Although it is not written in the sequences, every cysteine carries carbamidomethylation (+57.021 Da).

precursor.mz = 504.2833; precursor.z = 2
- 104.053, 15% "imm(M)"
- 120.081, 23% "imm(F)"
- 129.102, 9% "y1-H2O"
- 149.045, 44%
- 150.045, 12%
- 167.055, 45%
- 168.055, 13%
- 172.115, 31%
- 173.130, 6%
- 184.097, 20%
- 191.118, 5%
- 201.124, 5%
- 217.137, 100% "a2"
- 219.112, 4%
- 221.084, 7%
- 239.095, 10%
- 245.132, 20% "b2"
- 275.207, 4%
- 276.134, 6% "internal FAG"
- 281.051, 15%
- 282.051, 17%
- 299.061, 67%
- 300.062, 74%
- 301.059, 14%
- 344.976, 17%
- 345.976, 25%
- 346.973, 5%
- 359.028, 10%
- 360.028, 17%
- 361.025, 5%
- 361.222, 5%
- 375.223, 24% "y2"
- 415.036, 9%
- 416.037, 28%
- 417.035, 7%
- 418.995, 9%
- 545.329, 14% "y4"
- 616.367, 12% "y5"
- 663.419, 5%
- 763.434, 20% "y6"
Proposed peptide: MIFAGIK(succ)K, 95%; MIFAGIKK(succ), 5%
The site of the modification is ambiguous.
Modified residues: succinylation on K7; Formula: C47H78N10O12S; Calculated monoisotopic mass: 1006.5521 Da; Precursor error: -0.1 ppm; Intensity explained: 31%; Bond coverage: 4 of 7; Observed mass: 1006.552 Da

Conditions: Organism: Mus musculus. Sample conditions: strain: C57BL/6; material: brain tissue; treatment: sham (saline injection); time: 3 days after surgery; extract: succinyllysine-enriched peptides. The digesting enzyme was trypsin. For these measurements the instrument was Q Exactive HF and fragmentation was done by HCD.